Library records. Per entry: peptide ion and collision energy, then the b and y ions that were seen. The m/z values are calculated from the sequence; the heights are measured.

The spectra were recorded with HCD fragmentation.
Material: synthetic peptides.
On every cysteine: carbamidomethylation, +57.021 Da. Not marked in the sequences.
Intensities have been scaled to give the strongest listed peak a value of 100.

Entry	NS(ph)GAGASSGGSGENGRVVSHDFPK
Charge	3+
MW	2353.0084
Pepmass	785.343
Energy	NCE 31
ProductMz            RelativeIntensity    Annotation
972.962              100                  y20 2+
908.932              96                   y18 2+
865.416              53                   y17 2+
821.900              40                   y16 2+
244.166              32                   y2
391.234              31                   y3
944.451              27                   y19 2+
1008.480             18                   y21 2+
793.390              15                   y15 2+
1036.991             14                   y22 2+
721.363              11                   y13 2+
730.352              10                   y6
282.049              8                    b2
147.113              7                    y1
339.070              7                    b3
410.107              6                    b4
506.261              6                    y4
643.320              4                    y5
764.879              4                    y14 2+
628.331              3                    y11 2+

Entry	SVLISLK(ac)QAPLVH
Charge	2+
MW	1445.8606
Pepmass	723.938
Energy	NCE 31
ProductMz            RelativeIntensity    Annotation
1034.599             100                  y9
300.192              97                   b3
465.282              93                   y4
187.108              64                   b2
834.483              40                   y7
156.077              34                   y1
536.319              34                   y5
1147.683             24                   y10
947.567              23                   y8
664.378              19                   y6
255.145              15                   y2
413.276              9                    b4
417.745              9                    y7 2+
1260.767             8                    y11
500.308              6                    b5
474.287              5                    y8 2+
517.803              4                    y9 2+
574.345              4                    y10 2+
368.229              3                    y3
982.593              3                    b9
613.392              2                    b6
783.497              2                    b7

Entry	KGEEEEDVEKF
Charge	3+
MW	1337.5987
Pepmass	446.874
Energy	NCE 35
ProductMz            RelativeIntensity    Annotation
166.086              100                  y1
294.181              54                   y2
423.224              38                   y3
573.251              34                   b5
444.209              31                   b4
817.321              21                   b7
637.319              19                   y5
315.166              18                   b3
522.292              16                   y4
186.124              10                   b2
702.294              9                    b6
261.650              7                    y4 2+
766.362              3                    y6
409.164              1                    b7 2+

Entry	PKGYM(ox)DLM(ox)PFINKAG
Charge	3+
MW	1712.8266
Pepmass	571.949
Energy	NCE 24
ProductMz            RelativeIntensity    Annotation
746.420              100                  y7
373.713              66                   y7 2+
484.714              42                   b8 2+
411.197              19                   b7 2+
502.298              19                   y5
821.386              19                   b7
968.422              15                   b8
447.231              12                   y8 2+
389.214              11                   y4
593.275              8                    b5
708.302              8                    b6
649.367              7                    y6
226.155              5                    b2
354.655              5                    b6 2+
893.455              5                    y8
275.171              4                    y3
147.076              3                    y2
606.775              3                    b10 2+
503.773              2                    y9 2+
533.241              2                    b9 2+
784.386              2                    b13 2+
446.240              1                    b4